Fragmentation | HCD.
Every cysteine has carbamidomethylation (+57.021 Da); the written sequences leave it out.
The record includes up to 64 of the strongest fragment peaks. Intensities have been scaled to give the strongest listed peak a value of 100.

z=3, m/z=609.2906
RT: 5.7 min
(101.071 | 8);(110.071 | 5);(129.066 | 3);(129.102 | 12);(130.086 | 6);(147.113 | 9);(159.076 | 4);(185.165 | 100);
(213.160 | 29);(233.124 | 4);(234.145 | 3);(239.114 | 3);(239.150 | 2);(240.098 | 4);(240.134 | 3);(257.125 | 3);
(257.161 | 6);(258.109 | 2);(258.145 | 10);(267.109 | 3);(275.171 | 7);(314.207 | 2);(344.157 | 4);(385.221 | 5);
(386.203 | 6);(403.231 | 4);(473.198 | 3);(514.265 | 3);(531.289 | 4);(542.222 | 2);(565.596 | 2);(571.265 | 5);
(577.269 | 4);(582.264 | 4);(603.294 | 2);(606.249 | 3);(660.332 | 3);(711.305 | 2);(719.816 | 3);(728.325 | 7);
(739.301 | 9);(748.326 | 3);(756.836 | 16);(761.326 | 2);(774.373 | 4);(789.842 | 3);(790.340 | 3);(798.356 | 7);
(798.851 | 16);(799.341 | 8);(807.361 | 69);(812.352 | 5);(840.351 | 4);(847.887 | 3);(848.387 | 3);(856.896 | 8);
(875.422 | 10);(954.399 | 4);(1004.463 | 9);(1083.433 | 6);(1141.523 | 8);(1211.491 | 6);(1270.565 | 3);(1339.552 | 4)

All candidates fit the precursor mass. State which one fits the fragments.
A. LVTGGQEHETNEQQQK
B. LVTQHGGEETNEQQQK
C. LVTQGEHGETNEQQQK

The answer is A.

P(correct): 90%
Ions assigned: 101.071: imm Q | 110.071: imm H | 129.102: y1-H2O | 130.086: y1-NH3 | 147.113: y1 | 159.076: TG internal | 185.165: a2 | 213.160: b2 | 239.114: EH-CO internal | 240.098: QE-H2O internal | 257.125: QQ internal | 257.161: y2-H2O | 258.109: QE internal | 258.145: y2-NH3 | 267.109: EH internal | 275.171: y2 | 314.207: b3 | 344.157: TGGQ internal | 385.221: y3-H2O | 386.203: y3-NH3 | 403.231: y3 | 473.198: TNEQ internal | 514.265: y4-NH3 | 531.289: y4 | 571.265: y9²⁺ | 603.294: precursor-H2O³⁺ | 660.332: y5 | 719.816: y12-NH3²⁺ | 728.325: y12²⁺ | 748.326: y13-NH3²⁺ | 756.836: y13²⁺ | 774.373: y6 | 798.356: y14-H2O²⁺ | 798.851: y14-NH3²⁺ | 807.361: y14²⁺ | 847.887: y15-H2O²⁺ | 848.387: y15-NH3²⁺ | 856.896: y15²⁺ | 875.422: y7 | 1004.463: y8 | 1141.523: y9 | 1270.565: y10